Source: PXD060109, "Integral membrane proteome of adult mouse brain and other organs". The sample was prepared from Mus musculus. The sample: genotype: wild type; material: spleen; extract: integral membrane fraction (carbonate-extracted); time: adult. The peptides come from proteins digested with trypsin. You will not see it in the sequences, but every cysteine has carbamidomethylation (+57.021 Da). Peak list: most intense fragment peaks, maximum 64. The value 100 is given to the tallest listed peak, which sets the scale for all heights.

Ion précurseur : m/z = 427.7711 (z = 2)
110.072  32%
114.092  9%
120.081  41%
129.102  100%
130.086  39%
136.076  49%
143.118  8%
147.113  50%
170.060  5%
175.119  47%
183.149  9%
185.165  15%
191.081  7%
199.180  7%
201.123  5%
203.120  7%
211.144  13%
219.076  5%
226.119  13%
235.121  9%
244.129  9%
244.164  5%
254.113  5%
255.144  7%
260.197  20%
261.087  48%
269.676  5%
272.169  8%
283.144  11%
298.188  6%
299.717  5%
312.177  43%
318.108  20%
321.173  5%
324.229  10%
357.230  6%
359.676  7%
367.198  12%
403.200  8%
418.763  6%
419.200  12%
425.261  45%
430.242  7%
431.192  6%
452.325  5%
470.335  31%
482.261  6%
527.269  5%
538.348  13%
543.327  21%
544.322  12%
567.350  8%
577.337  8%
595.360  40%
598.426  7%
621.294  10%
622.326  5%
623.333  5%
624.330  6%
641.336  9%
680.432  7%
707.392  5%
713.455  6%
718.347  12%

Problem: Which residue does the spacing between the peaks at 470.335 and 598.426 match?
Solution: Spacing 128.091 -> lysine (K), residue mass 128.095.

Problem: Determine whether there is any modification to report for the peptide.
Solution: Yes, report formylation on the N-terminus.

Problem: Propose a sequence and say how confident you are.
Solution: (fo)-IDKPILK
Reliability: highly likely
Alternative assignments: none close

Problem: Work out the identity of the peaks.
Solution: 129.102 (y1-H2O+); 147.113 (y1+); 130.086 (y1-NH3+); 470.335 (y4+); 260.197 (y2+); 367.198 (b3-H2O+); 324.229 (internal PIL); 114.092 (a1+); 577.337 (b5-H2O+); 598.426 (y5+); 713.455 (y6+); 418.763 (precursor-H2O++); 357.230 (y6++); 482.261 (b4+); 299.717 (y5++); 452.325 (y4-H2O+)